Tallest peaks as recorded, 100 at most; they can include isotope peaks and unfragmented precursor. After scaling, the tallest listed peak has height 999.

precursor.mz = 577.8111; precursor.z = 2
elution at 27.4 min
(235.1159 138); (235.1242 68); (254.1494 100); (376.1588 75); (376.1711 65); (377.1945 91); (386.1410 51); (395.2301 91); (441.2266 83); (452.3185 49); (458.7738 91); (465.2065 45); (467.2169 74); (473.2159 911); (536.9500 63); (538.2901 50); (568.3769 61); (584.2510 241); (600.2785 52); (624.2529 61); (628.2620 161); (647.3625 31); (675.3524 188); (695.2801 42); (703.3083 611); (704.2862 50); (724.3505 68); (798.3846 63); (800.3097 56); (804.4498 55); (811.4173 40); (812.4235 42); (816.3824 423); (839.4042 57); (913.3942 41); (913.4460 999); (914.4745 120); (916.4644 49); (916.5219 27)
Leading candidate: LKPITEPHYG
Certainty: 99%
Modifications: none
Theoretical neutral mass: 1153.6132 Da
Precursor error: -4.8 ppm
Backbone bonds with an ion: 6 of 9
From protein: Ammonium transporter (SAMN05444388_101608, A0A1M5GXH6)
Protein's organism: Flavobacterium johnsoniae
Order taken from the database: L1-K2, T5-E6, Y9-G10
Fragment assignments: 376.16 y3, 473.22 y4, 703.31 y6, 816.38 y7, 913.45 y8, 452.32 b4, 916.52 b8, 458.77 b8^2, 584.25 y5-18, 798.38 y7-18, 465.21 int(TEPH), 538.29 int(PITEP)

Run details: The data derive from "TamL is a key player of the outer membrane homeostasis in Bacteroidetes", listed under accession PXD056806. The sample derives from Flavobacterium johnsoniae. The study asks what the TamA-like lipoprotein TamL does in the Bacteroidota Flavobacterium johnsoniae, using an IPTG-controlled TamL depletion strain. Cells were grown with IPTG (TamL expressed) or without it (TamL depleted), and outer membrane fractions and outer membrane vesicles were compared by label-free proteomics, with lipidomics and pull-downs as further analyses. Conditions of this sample: medium: CYE medium. Digestion: trypsin. Instrument used: timsTOF Pro.